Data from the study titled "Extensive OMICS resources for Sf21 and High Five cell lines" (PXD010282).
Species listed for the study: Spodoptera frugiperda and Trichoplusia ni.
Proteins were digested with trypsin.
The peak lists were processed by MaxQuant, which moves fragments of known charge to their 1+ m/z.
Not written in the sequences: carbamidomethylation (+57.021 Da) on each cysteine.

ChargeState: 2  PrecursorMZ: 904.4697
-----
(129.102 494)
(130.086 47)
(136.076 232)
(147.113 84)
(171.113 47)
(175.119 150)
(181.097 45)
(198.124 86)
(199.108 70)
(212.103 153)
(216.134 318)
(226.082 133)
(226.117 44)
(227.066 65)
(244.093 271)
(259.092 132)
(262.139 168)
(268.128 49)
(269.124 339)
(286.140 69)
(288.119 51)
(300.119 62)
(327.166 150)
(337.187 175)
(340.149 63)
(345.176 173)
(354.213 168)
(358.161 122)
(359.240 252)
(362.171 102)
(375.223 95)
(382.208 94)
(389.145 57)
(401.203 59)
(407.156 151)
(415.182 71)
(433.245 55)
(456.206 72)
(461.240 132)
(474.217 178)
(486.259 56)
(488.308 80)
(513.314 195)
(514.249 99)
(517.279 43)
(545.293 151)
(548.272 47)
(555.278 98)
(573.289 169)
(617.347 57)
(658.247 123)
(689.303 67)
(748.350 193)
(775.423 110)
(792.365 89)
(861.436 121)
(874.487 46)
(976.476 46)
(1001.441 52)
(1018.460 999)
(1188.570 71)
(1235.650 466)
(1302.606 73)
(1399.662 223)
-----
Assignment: SKEEVPTYVSAEIIDK (99%)
Modified residues: none
Molecular formula: C80H130N18O29
Monoisotopic mass: 1806.9251 Da
Intensity explained: 44%
Backbone bonds with an ion: 11 of 15
Source protein: SFRICE_008488 (LOC118268267, A0A2H1WUQ7)
Residues: 60-75
Organism: Spodoptera frugiperda
Precursor neutral mass: 1806.925 Da
Residues whose order the peaks leave open: S1-K2, P6-Y8, S10-A11
Fragment assignments: y1-H2O+ 129.10, y11+ 1235.65, b2+ 216.13, immonium Y 136.08, b4+ 474.22, b3+ 345.18, b5+ 573.29, y2+ 262.14, a5+ 545.29, b3-H2O+ 327.17, internal VPTY 461.24, internal EEV 358.16, y7+ 775.42, internal PTY 362.17, b5-H2O+ 555.28, y3+ 375.22, b2-H2O+ 198.12, y1+ 147.11, y4+ 488.31, b4-H2O+ 456.21, b2-NH3+ 199.11, internal EEV-H2O 340.15, internal SAEI 401.20, y5+ 617.35, internal KEEV 486.26, internal SAE 288.12, y1-NH3+ 130.09, internal PTYVS 548.27, y8+ 874.49